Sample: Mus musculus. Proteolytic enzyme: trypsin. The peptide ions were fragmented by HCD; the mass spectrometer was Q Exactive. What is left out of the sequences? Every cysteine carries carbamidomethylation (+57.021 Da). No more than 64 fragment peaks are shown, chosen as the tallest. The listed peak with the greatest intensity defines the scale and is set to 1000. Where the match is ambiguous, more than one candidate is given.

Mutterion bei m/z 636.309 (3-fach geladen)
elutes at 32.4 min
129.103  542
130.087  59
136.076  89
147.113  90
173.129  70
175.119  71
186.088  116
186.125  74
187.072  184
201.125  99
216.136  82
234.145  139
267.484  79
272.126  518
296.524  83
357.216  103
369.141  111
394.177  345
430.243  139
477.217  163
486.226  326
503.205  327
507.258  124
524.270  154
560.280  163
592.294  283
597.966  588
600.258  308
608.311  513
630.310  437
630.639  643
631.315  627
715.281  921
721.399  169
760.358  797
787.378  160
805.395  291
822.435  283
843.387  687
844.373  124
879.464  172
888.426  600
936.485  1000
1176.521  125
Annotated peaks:
m/z 129.103: y1-H2O
m/z 130.087: y1-NH3
m/z 147.113: y1
m/z 186.088: int QG
m/z 216.136: y2-H2O
m/z 234.145: y2
m/z 394.177: y3
m/z 477.217: b8-H2O 2+
m/z 486.226: b8 2+
m/z 503.205: b4
m/z 507.258: y4
m/z 524.270: y10-NH3 2+
m/z 597.966: y16 3+
m/z 600.258: b5
m/z 608.311: y5
m/z 630.310: parent-H2O 3+
m/z 630.639: parent-NH3 3+
m/z 715.281: b6
m/z 721.399: y6
m/z 822.435: y7
m/z 843.387: b7
m/z 879.464: y8
m/z 936.485: y9
Likeliest peptide: DCRAPDKQGGTLTLCSK (0.99)
Modifications: only the fixed ones
Chemical formula: C76H131N25O28S2
Theoretical neutral mass: 1905.9037 Da
Intensity explained: 63%
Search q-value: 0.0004
Organism: Mus musculus
Precursor neutral mass: 1905.905 Da
Stretches of unproven order: C2-A4